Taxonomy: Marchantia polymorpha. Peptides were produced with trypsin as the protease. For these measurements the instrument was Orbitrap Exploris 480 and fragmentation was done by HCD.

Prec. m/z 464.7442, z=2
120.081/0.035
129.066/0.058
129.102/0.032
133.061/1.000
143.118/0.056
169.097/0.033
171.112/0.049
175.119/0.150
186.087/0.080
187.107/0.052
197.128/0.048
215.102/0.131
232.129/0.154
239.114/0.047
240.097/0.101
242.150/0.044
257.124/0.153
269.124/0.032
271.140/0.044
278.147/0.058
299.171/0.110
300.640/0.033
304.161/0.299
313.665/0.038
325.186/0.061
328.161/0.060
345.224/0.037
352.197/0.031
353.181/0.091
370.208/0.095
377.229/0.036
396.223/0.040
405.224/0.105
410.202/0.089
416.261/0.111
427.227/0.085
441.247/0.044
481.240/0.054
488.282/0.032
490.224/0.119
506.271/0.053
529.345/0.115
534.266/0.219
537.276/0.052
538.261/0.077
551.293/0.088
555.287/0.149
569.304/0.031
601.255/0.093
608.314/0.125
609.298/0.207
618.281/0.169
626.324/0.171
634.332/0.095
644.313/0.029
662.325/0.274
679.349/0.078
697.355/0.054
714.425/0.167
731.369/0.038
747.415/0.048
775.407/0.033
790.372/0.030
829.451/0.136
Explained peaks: y1+ +N (133.061) | y2+ +V (232.129) | b2+ +QQ (257.124) | b3+ +I (370.208) | b4+ +G (427.227) | b5+ +Q (555.287) | b6+ +A (626.324) | b7+ +A (697.355) | y2-NH3+ (215.102) | b2-H2O+ (239.114) | b2-NH3+ (240.097) | b3-H2O+ (352.197) | b3-NH3+ (353.181) | b4-NH3+ (410.202) | b5-H2O+ (537.276) | b5-NH3+ (538.261) | b6-H2O+ (608.314) | b6-NH3+ (609.298) | b7-H2O+ (679.349) | internal-IG-CO (143.118) | internal-IG (171.112) | internal-GQ (186.087) | internal-QI (242.150) | internal-QAA (271.140) | internal-QIG (299.171) | internal-GQAA (328.161)
Peptide call: QQIGQAAVN (99%)
Chemical formula: C38H65N13O14 | Theoretical neutral mass: 927.4774 Da | Mass error: -3.8 ppm | Share of listed intensity explained: 52% | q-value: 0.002 | Taxon: Marchantia polymorpha | Precursor neutral mass: 927.474 Da | Cleavage: one end was not made by the enzyme